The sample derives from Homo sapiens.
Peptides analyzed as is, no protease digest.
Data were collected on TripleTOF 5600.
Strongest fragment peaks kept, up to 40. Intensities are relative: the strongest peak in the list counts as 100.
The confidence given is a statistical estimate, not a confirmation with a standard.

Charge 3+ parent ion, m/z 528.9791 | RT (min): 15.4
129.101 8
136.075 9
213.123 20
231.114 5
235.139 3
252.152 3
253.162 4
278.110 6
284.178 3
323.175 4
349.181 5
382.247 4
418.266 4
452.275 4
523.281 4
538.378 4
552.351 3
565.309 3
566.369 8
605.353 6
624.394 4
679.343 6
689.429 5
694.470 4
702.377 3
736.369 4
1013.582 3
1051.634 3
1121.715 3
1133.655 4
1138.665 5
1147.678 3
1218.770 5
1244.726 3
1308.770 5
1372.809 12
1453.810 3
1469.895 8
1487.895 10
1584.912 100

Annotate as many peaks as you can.
213.123: y(2); 624.394: y(6); 1487.895: y(16); 323.175: b(4); 679.343: b(8); 736.369: b(9); 1244.726: b(14); 1372.809: b(15); 1469.895: b(16); 523.281: precursor-NH3 3+; 1584.912: precursor; 382.247: internal VGPK

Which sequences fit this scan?
PGPAEGAVGPKVALKPP
Posterior probability: 0.99

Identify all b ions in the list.
b4, b8, b9, b14, b15 and b16.

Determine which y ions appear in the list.
y2, y6 and y16.

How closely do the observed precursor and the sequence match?
m/z (calc) = 528.9751; error = +7.5 ppm.

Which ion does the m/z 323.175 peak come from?
What appears at m/z 323.175 is b(4), namely the first 4 residues (PGPA), charge 1+.